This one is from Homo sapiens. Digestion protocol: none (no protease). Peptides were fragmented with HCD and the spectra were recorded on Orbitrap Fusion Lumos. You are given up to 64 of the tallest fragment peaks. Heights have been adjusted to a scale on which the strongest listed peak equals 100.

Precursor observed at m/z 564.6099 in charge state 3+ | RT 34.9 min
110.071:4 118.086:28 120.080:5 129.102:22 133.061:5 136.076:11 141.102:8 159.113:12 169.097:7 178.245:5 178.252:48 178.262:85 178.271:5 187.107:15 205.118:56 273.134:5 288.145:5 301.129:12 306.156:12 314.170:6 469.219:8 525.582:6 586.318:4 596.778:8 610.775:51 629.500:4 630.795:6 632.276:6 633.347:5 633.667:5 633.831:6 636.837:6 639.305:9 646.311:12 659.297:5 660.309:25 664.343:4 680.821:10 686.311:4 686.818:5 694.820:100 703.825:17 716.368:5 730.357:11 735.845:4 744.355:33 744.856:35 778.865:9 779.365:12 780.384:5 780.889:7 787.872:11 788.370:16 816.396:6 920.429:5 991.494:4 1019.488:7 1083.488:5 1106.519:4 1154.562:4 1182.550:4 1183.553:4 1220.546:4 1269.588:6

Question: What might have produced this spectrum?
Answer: APHYYEQTRGGQVSV, probability 99%

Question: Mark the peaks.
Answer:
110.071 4 immonium H
118.086 28 y1
120.080 5 ?
129.102 22 ?
133.061 5 ?
136.076 11 immonium Y
141.102 8 a2
159.113 12 ?
169.097 7 b2
178.245 5 ?
178.252 48 ?
178.262 85 ?
178.271 5 ?
187.107 15 y2-H2O
205.118 56 y2
273.134 5 ?
288.145 5 b3-H2O
301.129 12 ?
306.156 12 b3
314.170 6 ?
469.219 8 b4
525.582 6 ?
586.318 4 ?
596.778 8 ?
610.775 51 ?
629.500 4 ?
630.795 6 b11(2+)
632.276 6 b5
633.347 5 ?
633.667 5 ?
633.831 6 ?
636.837 6 ?
639.305 9 ?
646.311 12 ?
659.297 5 ?
660.309 25 ?
664.343 4 ?
680.821 10 ?
686.311 4 b12-NH3(2+)
686.818 5 b12-NH3(2+) 13C
694.820 100 b12(2+)
703.825 17 ?
716.368 5 ?
730.357 11 ?
735.845 4 b13-NH3(2+)
744.355 33 b13(2+)
744.856 35 b13(2+) 13C
778.865 9 b14-H2O(2+)
779.365 12 b14-H2O(2+) 13C
780.384 5 ?
780.889 7 ?
787.872 11 b14(2+)
788.370 16 b14(2+) 13C
816.396 6 ?
920.429 5 ?
991.494 4 ?
1019.488 7 ?
1083.488 5 ?
1106.519 4 ?
1154.562 4 ?
1182.550 4 ?
1183.553 4 ?
1220.546 4 ?
1269.588 6 ?